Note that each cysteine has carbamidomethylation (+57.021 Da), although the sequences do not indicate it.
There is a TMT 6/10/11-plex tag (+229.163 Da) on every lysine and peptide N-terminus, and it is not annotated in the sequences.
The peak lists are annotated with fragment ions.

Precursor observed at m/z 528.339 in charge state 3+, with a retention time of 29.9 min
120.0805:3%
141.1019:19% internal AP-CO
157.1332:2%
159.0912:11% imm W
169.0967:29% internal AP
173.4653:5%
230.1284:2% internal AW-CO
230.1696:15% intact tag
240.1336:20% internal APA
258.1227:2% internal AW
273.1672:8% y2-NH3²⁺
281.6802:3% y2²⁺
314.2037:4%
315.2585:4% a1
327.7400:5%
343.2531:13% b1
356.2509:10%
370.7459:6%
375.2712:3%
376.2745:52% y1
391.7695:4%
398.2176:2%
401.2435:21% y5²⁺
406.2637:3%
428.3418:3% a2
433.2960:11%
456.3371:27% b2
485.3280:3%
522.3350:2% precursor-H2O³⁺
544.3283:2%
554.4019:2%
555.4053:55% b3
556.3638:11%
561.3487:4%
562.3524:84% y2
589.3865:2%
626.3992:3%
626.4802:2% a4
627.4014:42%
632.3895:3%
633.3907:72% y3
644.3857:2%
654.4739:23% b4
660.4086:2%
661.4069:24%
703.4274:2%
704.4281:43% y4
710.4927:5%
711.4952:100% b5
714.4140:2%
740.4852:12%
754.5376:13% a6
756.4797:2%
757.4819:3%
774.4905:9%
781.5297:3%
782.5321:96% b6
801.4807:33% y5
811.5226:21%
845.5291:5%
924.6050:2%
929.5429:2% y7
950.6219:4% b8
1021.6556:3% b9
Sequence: IIVVGAPAAWK (prob. 99%)
Modifications: only the fixed ones
Share of listed intensity explained: 77%
Cleavages seen: 10 of 10
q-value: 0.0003
Measured neutral mass: 1581.995 Da

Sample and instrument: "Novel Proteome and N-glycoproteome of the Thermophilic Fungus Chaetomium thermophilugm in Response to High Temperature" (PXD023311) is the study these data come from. Biological source: Thermochaetoides thermophila. Mycelium ground in liquid nitrogen, phenol extraction, trypsin digestion, TMT-10plex labelling, high-pH reversed-phase fractionation; HILIC glycopeptide enrichment with PNGase F deglycosylation; nanoLC-MS/MS data-dependent acquisition on Orbitrap. Sample conditions: strain: CGMCC 3.17990; material: mycelium; medium: CCM medium; time: 3 days growth; temperature: 30, 50 and 55 °C mixed in one TMT set; fraction: 18. The enzyme used for digestion was trypsin. MS/MS on Q Exactive Plus, fragmentation by HCD.